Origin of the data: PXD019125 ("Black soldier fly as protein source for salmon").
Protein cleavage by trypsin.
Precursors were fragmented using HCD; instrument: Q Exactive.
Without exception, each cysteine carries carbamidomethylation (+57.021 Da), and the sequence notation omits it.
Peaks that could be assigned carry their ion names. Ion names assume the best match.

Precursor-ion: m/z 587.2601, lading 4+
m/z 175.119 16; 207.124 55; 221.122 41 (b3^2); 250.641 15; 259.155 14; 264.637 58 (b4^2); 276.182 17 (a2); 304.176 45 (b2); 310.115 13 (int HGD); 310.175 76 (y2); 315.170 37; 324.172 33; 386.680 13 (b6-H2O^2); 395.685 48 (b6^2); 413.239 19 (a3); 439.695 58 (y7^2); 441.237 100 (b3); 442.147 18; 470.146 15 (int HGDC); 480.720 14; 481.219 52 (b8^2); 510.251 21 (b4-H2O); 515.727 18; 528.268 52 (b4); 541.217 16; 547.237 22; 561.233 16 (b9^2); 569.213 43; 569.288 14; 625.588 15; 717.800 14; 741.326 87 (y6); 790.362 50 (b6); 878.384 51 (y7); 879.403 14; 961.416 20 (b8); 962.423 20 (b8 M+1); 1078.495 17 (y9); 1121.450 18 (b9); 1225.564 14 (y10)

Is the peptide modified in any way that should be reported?
No, none.

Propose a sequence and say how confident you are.
RFHSFDGNCFSLHGDCVYK
Reliability: confident

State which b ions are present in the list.
b2, b3, b4, b6, b8 and b9.

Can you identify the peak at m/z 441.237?
Ion: b3. m/z: 441.237. Corresponds to the first 3 residues (RFH), charge 1+.

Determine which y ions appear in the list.
y2, y6, y7, y9 and y10.

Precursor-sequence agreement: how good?
The error is +0.3 ppm relative to the theoretical m/z of 587.2599.